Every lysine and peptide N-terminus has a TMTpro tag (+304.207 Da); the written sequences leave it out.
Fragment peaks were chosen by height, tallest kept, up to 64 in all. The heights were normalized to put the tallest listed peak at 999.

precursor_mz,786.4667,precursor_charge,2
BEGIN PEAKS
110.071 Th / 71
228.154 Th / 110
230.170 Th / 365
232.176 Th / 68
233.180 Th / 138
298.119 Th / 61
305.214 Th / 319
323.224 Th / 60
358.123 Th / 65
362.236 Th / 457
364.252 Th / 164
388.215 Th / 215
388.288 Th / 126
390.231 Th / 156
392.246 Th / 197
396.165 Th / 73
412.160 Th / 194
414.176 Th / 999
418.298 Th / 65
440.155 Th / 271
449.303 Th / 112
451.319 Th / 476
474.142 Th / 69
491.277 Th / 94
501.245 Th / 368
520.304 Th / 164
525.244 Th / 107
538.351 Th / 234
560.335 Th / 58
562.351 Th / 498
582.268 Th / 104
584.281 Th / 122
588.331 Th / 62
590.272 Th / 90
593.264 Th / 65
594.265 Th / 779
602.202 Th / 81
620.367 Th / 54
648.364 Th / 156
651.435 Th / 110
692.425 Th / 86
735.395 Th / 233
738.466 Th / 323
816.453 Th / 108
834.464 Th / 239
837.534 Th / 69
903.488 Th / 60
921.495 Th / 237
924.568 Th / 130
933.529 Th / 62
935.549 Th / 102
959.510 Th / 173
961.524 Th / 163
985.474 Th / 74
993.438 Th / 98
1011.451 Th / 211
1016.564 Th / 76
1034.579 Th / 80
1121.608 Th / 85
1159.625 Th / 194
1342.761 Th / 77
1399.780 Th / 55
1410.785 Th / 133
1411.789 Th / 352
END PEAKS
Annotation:
y1	451.32
y2	538.35
y3	651.44
y4	738.47
y5	837.53
y6	924.57
b1	392.25
b2	520.30
b3	648.36
b4	735.40
b5	834.46
b6	921.50
b7	1034.58
b8	1121.61
b5-H2O	816.45
b6-H2O	903.49
b7-H2O	1016.56
a1	364.25
a3	620.37
cleaved tag	305.21
Peptide call: SQQSVSLSK (confidence 99%)
PTMs: only the fixed ones | Precursor error: +0.8 ppm | Intensity explained: 31% | Protein: A-kinase anchor protein 13 (Akap13, E9Q394) | Residues: 1858-1866 | Organism: Mus musculus | Precursor neutral mass: 1570.919 Da | Order not fixed by the main ion series: none

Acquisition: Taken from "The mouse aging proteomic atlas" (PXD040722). This sample is of Mus musculus origin. Conditions of this sample: strain: C57BL/6J; genotype: wild type; mixed in run: ages 6, 15, 24 and 30 months. Protease: trypsin. Tandem mass spectra were obtained on Orbitrap Fusion Lumos.